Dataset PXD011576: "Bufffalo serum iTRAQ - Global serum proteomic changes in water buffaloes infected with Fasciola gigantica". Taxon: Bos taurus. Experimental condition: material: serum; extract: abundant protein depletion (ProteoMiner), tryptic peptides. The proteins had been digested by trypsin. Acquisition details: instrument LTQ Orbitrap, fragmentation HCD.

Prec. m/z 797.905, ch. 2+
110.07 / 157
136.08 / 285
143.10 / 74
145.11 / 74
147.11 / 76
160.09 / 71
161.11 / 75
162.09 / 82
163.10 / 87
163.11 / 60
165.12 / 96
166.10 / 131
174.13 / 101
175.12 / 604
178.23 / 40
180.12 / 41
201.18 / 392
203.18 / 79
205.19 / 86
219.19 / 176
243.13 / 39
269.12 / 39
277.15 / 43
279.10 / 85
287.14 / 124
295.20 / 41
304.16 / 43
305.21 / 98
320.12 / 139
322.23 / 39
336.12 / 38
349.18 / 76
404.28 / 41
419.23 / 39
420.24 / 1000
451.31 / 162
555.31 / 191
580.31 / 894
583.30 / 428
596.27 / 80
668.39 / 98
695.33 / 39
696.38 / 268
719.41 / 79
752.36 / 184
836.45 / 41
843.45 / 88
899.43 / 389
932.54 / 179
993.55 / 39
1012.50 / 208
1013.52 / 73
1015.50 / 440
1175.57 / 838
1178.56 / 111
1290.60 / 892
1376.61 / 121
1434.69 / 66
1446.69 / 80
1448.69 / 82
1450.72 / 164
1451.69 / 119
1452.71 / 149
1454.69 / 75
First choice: (itraq8)-DYIFGDYIER
Confidence in the match: high
Modified residues: an iTRAQ 8-plex tag on the N-terminus
Calculated monoisotopic mass: 1593.7982 Da
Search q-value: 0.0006
Precursor neutral mass: 1593.795 Da
Order not fixed by the main ion series: none
Peak assignments: b1 at 420.24 | y4 at 580.31 | y9 at 1175.57 | y1 at 175.12 | b6 at 1015.50 | b2 at 583.30 | y7 at 899.43 | immonium Y at 136.08 | b3 at 696.38 | y8 at 1012.50 | a2 at 555.31 | y6 at 752.36 | internal FGD at 320.12 | y2-NH3 at 287.14 | b7 at 1178.56 | cleaved tag at 305.21 | a3 at 668.39 | b4 at 843.45 | internal DY at 279.10 | y2 at 304.16 | internal YI at 277.15 | internal IE at 243.13 | y5 at 695.33 | internal GDY at 336.12